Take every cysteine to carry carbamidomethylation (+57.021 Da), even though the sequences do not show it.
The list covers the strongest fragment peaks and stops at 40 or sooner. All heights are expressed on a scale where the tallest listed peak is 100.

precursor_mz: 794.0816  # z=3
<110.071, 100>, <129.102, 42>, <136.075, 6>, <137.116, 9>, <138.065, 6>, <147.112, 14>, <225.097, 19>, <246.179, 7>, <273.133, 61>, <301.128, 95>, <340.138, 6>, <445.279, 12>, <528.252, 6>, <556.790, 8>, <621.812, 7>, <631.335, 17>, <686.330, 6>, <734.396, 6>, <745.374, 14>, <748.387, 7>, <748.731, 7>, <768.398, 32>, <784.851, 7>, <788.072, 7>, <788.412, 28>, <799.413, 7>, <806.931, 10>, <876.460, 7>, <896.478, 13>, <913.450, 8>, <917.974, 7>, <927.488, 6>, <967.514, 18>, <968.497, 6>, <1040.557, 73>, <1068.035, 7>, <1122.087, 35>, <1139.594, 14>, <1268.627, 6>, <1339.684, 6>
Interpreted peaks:
110.071 imm(H)
129.102 y1-18
136.075 imm(Y)
147.112 y1
246.179 y2
273.133 a2
301.128 b2
340.138 b3-18
445.279 y4
528.252 b5
556.790 b11^2
631.335 y6
686.330 b7
734.396 y14^2
768.398 y7
788.072 precursor-18^3
788.412 precursor-17^3
799.413 b8
806.931 b16^2
876.460 y17^2
896.478 y8
913.450 b9
917.974 y18-18^2
967.514 y9
968.497 b19^2
1040.557 y21^2
1068.035 b21^2
1122.087 y22^2
1139.594 y11
1339.684 y13
Best hit: HYGGLTGLNKAETAAKHGEAQVK 99%
Calculated monoisotopic mass: 2379.2295 Da; Share of listed intensity explained: 89%; Bonds covered: 17 of 22; Stretches of unproven order: G3-L5, T13-A14, G18-E19, A20-Q21

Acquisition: Sample source (organism): Homo sapiens. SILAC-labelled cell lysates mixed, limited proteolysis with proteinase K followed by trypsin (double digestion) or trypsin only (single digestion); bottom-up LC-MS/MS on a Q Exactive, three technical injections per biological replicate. Proteolysis was carried out with trypsin. Fragmentation method: HCD.